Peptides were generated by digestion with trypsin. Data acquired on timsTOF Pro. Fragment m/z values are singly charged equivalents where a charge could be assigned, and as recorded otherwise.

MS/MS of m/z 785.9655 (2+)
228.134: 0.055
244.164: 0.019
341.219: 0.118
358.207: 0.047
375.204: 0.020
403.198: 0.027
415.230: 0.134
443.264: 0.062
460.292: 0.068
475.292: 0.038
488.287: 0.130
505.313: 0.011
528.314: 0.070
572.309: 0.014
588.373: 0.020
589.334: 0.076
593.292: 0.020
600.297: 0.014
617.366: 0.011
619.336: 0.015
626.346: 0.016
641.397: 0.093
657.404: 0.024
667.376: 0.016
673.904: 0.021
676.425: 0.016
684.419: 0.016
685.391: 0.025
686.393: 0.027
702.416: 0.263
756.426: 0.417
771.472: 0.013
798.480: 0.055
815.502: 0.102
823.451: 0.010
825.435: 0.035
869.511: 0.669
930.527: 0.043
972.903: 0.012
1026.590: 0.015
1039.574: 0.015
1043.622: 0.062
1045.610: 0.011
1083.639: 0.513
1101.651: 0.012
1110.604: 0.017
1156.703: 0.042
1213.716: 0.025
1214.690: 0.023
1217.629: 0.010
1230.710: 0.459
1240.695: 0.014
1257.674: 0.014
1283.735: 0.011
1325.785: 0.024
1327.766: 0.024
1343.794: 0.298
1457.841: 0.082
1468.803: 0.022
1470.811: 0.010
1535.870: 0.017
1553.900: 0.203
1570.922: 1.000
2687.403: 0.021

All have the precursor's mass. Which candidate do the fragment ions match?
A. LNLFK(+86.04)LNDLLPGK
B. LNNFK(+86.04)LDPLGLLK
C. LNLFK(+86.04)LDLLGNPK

LNLFK(+86.04)LDLLGNPK, choice C. The number of matched b and y ions is 11 for A, 3 for B and 21 for C.

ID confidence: high, 90%
Fragment ions:
1570.922: p
869.511: y8
1083.639: y9
1230.710: y10
756.426: y7
1343.794: y11
702.416: b5
415.230: y4
488.287: b4
341.219: b3
815.502: b6
641.397: y6
1457.841: y12
589.334: int NLFK(+86.04)
528.314: y5
460.292: a4
1043.622: b8
228.134: b2
798.480: b6-NH3
358.207: y3
930.527: b7
1156.703: b9
475.292: int LFK(+86.04)
685.391: b5-NH3
1213.716: b10
1325.785: y11-H2O
1327.766: b11
588.373: int LFK(+86.04)L
375.204: int NLF
244.164: y2
1026.590: b8-NH3